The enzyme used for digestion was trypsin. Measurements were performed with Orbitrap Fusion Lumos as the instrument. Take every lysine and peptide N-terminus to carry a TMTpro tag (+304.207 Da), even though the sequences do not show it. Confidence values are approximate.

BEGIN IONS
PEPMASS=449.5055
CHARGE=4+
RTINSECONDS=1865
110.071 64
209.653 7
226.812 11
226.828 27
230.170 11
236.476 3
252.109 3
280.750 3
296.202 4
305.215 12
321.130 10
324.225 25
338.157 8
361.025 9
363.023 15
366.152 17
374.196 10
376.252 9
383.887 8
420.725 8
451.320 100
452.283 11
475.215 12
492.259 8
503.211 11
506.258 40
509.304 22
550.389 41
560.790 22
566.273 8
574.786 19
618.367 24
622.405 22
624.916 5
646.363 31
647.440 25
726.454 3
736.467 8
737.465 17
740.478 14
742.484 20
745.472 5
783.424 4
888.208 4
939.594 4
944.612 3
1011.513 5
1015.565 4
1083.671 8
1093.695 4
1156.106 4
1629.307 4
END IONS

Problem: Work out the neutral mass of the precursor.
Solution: Mass (neutral) 1793.993 Da, computed as (m/z − 1.00728) × 4.

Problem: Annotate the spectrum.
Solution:
y1 +K: 451.320
y2 +V: 550.389
y3 +P: 647.440
y3++: 324.225
y8+++: 383.887
b1 +F: 452.283
b2 +G: 509.304
b3 +H: 646.363
b4 +H: 783.424
b5++ +G: 420.725
b7 +GN: 1011.513
b7++: 506.258
b8++ +H: 574.786
b8-NH3++: 566.273
a3: 618.367
internal-NH: 252.109
internal-HGGN: 366.152
immonium H: 110.071
intact tag: 305.215

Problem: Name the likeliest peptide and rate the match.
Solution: FGHHGGNHPVK
Confidence in the match: confident

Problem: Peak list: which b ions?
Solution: b1, b2, b3, b4, b5, b7 and b8.

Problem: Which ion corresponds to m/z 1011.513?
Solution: That's b7 at m/z 1011.513, in other words the first 7 residues (FGHHGGN), charge 1+.

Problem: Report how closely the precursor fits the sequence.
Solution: m/z (calc) = 449.5056; error = -0.3 ppm.